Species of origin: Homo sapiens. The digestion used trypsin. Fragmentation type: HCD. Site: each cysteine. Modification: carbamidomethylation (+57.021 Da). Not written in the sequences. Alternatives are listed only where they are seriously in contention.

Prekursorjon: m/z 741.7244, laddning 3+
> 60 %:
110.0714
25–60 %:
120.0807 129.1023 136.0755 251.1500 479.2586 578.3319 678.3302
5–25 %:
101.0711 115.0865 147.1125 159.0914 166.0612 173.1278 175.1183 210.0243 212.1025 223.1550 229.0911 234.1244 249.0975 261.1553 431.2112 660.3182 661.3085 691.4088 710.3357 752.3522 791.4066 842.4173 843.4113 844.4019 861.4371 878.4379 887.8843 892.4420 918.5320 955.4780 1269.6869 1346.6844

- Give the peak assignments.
  147.11 is y(1); 261.16 is y(2); 479.26 is y(4); 578.33 is y(5); 691.41 is y(6); 918.53 is y(8); 678.33 is b(6); 791.41 is b(7); 878.44 is b(8); 710.34 is b(13)++; 129.10 is y(1)-H2O; 249.10 is b(2)-NH3; 660.32 is b(6)-H2O; 661.31 is b(6)-NH3; 861.44 is b(8)-NH3; 431.21 is b(8)-NH3++; 101.07 is a(1); 212.10 is int PN; 223.16 is int HL-CO; 251.15 is int HL; 110.07 is imm(H); 120.08 is imm(F)

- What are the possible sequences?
  QHLNGQISPNSENLIVFANK
Match confidence: 0.99
Close rivals: none found

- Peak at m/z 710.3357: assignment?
  mz=710.3357; ion=b(13)++; description=the first 13 residues (QHLNGQISPNSEN), charge 2+

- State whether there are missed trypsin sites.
  The peptide contains none.

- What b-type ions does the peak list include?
  b6, b7, b8 and b13.